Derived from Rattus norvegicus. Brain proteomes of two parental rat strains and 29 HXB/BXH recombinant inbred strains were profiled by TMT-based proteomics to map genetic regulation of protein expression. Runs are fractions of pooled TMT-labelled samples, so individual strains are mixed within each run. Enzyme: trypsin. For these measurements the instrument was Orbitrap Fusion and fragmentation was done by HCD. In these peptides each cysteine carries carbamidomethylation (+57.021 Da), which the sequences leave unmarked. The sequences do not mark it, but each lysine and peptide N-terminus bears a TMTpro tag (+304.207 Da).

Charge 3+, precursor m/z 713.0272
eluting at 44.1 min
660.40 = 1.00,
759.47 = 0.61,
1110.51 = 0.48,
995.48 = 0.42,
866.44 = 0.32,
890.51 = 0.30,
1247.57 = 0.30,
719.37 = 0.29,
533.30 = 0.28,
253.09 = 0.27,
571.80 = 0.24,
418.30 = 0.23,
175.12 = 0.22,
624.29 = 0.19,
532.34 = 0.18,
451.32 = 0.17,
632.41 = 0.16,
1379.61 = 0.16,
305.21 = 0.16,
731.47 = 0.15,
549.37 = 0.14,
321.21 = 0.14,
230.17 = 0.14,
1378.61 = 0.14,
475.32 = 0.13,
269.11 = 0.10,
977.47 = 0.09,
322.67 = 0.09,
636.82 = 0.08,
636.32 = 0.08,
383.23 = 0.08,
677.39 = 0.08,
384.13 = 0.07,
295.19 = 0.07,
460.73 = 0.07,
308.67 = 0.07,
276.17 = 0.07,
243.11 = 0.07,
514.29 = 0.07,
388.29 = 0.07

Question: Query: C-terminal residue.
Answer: Arginine, i.e. R.

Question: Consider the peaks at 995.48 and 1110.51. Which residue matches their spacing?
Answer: The gap amounts to 115.03; the matching residue is aspartate (D) at residue mass 115.03.

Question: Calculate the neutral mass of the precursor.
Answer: 2136.060 Da, i.e. (m/z − 1.00728) × 3.

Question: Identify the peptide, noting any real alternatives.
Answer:
1. LGGQVMHDEFGEGTVTR (0.99)

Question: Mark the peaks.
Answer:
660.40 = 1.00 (b4+),
759.47 = 0.61 (b5+),
1110.51 = 0.48 (y10+),
995.48 = 0.42 (y9+),
866.44 = 0.32 (y8+),
890.51 = 0.30 (b6+),
1247.57 = 0.30 (y11+),
719.37 = 0.29 (y7+),
533.30 = 0.28 (y5+),
253.09 = 0.27 (internal HD),
571.80 = 0.24 (b8++),
418.30 = 0.23 (b1+),
175.12 = 0.22 (y1+),
624.29 = 0.19 (y11++),
532.34 = 0.18 (b3+),
451.32 = 0.17 (none),
632.41 = 0.16 (a4+),
1379.61 = 0.16 (y12+ 13C),
305.21 = 0.16 (cleaved tag),
731.47 = 0.15 (a5+),
549.37 = 0.14 (none),
321.21 = 0.14 (none),
230.17 = 0.14 (none),
1378.61 = 0.14 (y12+),
475.32 = 0.13 (b2+),
269.11 = 0.10 (internal MH),
977.47 = 0.09 (y9-H2O+),
322.67 = 0.09 (y6-H2O++),
636.82 = 0.08 (b9++ 13C),
636.32 = 0.08 (b9++),
383.23 = 0.08 (none),
677.39 = 0.08 (none),
384.13 = 0.07 (internal MHD),
295.19 = 0.07 (none),
460.73 = 0.07 (none),
308.67 = 0.07 (none),
276.17 = 0.07 (y2+),
243.11 = 0.07 (internal GGQ),
514.29 = 0.07 (b7++),
388.29 = 0.07 (none)